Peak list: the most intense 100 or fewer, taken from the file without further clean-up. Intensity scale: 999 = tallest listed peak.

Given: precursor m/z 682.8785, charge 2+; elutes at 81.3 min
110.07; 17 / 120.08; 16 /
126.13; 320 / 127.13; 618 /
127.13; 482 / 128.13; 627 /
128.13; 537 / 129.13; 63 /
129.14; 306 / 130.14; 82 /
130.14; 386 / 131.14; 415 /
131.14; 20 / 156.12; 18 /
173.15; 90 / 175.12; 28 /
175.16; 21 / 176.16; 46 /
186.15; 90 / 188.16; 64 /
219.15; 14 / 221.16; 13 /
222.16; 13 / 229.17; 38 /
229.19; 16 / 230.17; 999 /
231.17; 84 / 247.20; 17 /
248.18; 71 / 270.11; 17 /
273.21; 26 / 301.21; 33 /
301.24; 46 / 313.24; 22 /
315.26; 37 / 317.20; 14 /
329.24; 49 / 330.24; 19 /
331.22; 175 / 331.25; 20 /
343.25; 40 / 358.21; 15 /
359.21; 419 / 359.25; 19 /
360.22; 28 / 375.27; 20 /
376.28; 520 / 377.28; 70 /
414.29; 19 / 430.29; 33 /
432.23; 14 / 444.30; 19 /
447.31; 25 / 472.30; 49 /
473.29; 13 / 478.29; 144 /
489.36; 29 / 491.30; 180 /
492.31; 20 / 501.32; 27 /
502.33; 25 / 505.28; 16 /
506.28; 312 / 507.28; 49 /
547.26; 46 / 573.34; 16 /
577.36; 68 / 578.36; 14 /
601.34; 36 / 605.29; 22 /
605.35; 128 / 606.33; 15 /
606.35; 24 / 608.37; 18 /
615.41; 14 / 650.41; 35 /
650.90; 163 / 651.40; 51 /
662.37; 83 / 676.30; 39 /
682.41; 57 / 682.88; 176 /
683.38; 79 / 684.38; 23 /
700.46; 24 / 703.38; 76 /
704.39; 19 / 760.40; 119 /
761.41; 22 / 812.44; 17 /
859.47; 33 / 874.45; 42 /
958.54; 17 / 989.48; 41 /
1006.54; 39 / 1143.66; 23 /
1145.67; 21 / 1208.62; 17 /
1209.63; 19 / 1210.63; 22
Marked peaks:
120.08	immonium F
126.13	reporter ion
127.13	reporter ion
127.13	reporter ion
128.13	reporter ion
128.13	reporter ion
129.13	reporter ion
129.14	reporter ion
130.14	reporter ion
130.14	reporter ion
131.14	reporter ion
131.14	reporter ion
230.17	cleaved tag
231.17	cleaved tag 13C
270.11	GPD internal
331.22	a1
359.21	b1
359.25	y1-NH3
360.22	b1 13C
376.28	y1
377.28	y1 13C
473.29	y2-H2O
478.29	a2
491.30	y2
492.31	y2 13C
506.28	b2
507.28	b2 13C
577.36	a3
578.36	a3 13C
605.35	b3
606.33	y3
606.35	b3 13C
662.37	b4
682.88	prec^2
683.38	prec^2 13C
703.38	y4
704.39	y4 13C
760.40	y5
761.41	y5 13C
859.47	y6
874.45	b6
989.48	b7
1006.54	y7
Best hit: (tmt)-EFVGPDDK(tmt)
Estimated confidence: firm, 99%
Formula: C56[13C]8H99N11[15N]2O19
Calculated mass: 1363.7389 Da
Matched intensity: 81%
Backbone bonds with an ion: 7 of 7
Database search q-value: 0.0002
Protein match: PBP domain-containing protein (EHUX00137_LOCUS40609, A0A7S3X0H1)
Protein positions: 43-50
Taxon: Emiliania huxleyi
Stretches of unproven order: none

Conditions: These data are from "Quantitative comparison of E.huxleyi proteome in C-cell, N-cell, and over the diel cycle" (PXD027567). Species of origin: Emiliania huxleyi. Proteolysis: trypsin. Acquired on Q Exactive HF with HCD.